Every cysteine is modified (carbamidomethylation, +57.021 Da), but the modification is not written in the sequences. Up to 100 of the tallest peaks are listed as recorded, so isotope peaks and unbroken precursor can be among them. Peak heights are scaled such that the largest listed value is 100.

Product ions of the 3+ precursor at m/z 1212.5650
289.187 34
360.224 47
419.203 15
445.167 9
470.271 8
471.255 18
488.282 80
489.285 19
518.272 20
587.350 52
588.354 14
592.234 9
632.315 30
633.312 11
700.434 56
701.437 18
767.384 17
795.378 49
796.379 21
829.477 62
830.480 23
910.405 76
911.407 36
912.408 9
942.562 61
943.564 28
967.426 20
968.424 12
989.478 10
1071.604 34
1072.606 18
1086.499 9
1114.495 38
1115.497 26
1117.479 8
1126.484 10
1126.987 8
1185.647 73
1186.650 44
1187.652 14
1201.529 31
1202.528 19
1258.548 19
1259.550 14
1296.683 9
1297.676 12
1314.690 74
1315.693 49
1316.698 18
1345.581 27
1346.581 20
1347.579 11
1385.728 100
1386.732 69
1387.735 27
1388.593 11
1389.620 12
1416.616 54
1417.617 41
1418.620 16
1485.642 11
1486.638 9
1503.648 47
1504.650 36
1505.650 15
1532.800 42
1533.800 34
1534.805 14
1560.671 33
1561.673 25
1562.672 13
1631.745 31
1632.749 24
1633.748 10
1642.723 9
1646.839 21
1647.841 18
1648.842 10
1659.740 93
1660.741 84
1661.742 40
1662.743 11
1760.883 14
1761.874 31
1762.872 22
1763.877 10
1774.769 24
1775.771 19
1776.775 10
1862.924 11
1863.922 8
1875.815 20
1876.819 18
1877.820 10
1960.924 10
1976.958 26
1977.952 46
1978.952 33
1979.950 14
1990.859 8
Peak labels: 289.187 = y3; 360.224 = y4; 488.282 = y5; 587.350 = y6; 700.434 = y7; 829.477 = y8; 942.562 = y9; 1071.604 = y10; 1185.647 = y11; 1314.690 = y12; 1385.728 = y13; 1532.800 = y14; 1646.839 = y15; 1760.883 = y16; 1976.958 = y18; 419.203 = b3; 518.272 = b4; 632.315 = b5; 795.378 = b6; 910.405 = b7; 967.426 = b8; 1114.495 = b9; 1201.529 = b10; 1258.548 = b11; 1345.581 = b12; 1416.616 = b13; 1503.648 = b14; 1560.671 = b15; 1659.740 = b16; 1774.769 = b17; 1875.815 = b18; 471.255 = y5-17; 1296.683 = y12-18; 1485.642 = b14-18; 1642.723 = b16-17; 1117.479 = b21-17^2; 767.384 = a6; 1086.499 = a9; 1631.745 = a16; 445.167 = N(+0.98)TNN internal; 489.285 = y5 isotope; 588.354 = y6 isotope; 701.437 = y7 isotope; 796.379 = b6 isotope; 830.480 = y8 isotope; 911.407 = b7 isotope; 912.408 = b7 2nd isotope; 943.564 = y9 isotope; 968.424 = b8 isotope; 1072.606 = y10 isotope; 1115.497 = b9 isotope; 1186.650 = y11 isotope; 1187.652 = y11 2nd isotope; 1202.528 = b10 isotope; 1259.550 = b11 isotope; 1297.676 = y12-18 isotope; 1315.693 = y12 isotope; 1316.698 = y12 2nd isotope; 1346.581 = b12 isotope; 1347.579 = b12 2nd isotope; 1386.732 = y13 isotope; 1387.735 = y13 2nd isotope; 1417.617 = b13 isotope; 1418.620 = b13 2nd isotope; 1486.638 = b14-18 isotope; 1504.650 = b14 isotope; 1505.650 = b14 2nd isotope; 1533.800 = y14 isotope; 1534.805 = y14 2nd isotope; 1561.673 = b15 isotope; 1562.672 = b15 2nd isotope; 1632.749 = a16 isotope; 1633.748 = a16 2nd isotope; 1647.841 = y15 isotope; 1648.842 = y15 2nd isotope; 1660.741 = b16 isotope; 1661.742 = b16 2nd isotope; 1662.743 = b16 3rd isotope; 1775.771 = b17 isotope; 1776.775 = b17 2nd isotope; 1876.819 = b18 isotope; 1877.820 = b18 2nd isotope; 1977.952 = y18 isotope; 1978.952 = y18 2nd isotope; 1979.950 = y18 3rd isotope
Possible identities:
#1 FDRVNYN(+0.98)GFSGSASGVN(+0.98)TNNFAENELELVQAAAK - highly likely, 95%
PTMs: deamidation on N7 and deamidation on N17
Molecular formula: C157H235N43O57
Matched intensity: 93%
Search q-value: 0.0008
Observed mass: 3634.673 Da
Order not shown by the fragments: F1-R3, A32-K34

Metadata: The origin of the sample is Synechocystis sp. PCC 6803 substr. GT-I. The sample: strain: PCC 6803 substrain GT-I; material: cells; medium: BG-11; setting: turbidostat photobioreactor, artificial day-night light regime, 7% CO2. The peptides come from proteins digested with trypsin. Acquisition: HCD on Q Exactive HF.